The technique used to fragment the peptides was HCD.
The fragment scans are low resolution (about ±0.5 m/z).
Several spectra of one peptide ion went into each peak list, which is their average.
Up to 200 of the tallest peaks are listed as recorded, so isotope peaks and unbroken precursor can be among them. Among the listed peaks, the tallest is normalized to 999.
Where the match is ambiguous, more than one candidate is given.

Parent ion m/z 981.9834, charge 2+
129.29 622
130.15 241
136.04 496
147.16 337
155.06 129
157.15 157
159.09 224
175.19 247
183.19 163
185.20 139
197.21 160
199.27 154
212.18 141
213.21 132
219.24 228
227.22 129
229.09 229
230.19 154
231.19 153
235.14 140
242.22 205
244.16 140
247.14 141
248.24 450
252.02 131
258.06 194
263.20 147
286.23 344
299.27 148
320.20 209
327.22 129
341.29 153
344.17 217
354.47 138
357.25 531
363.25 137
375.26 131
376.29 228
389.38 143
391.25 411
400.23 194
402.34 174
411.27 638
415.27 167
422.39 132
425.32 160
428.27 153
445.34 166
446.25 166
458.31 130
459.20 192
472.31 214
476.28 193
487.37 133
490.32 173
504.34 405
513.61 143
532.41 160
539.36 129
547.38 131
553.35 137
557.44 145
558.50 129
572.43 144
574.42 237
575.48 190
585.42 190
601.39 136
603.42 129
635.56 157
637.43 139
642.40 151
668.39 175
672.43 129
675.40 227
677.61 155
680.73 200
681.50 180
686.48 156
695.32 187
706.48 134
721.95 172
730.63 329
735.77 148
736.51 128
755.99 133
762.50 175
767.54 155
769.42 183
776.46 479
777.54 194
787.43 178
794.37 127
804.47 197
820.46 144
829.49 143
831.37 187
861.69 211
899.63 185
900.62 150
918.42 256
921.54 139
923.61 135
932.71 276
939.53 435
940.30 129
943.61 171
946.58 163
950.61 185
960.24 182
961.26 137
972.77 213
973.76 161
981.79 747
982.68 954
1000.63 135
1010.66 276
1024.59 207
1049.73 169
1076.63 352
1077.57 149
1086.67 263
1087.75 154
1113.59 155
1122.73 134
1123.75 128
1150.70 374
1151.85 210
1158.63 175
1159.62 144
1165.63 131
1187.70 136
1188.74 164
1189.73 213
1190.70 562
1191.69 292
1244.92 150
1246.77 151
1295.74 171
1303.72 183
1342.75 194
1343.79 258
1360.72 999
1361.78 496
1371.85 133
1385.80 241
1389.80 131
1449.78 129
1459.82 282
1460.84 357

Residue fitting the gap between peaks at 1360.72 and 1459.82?
Spacing 99.10 -> valine (V), residue mass 99.07.

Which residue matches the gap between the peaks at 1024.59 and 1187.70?
The residue matching the gap of 163.11 is tyrosine (Y), residue mass 163.06.

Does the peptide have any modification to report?
No modification to report.

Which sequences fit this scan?
#1 GALDFVGINHYTTYYTK, near certain

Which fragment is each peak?
147.16: y1
248.24: y2
411.27: y3
574.42: y4
675.40: y5
776.46: y6
939.53: y7
1076.63: y8
1190.70: y9
1303.72: y10
1360.72: y11
1459.82: y12
730.63: y12++
129.29: b2
242.22: b3
357.25: b4
504.34: b5
603.42: b6
1024.59: b10
1187.70: b11
1389.80: b13
921.54: y7-H2O
1342.75: y11-H2O
585.42: b6-H2O
642.40: b7-H2O
476.28: a5
136.04: immonium Y
777.54: y6 iso1
1077.57: y8 iso1
1191.69: y9 iso1
1361.78: y11 iso1

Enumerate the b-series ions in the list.
b2, b3, b4, b5, b6, b10, b11 and b13.

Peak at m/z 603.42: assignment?
Peak at m/z 603.42, assigned b6: the first 6 residues (GALDFV), charge 1+.

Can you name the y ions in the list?
y1, y2, y3, y4, y5, y6, y7, y8, y9, y10, y11 and y12.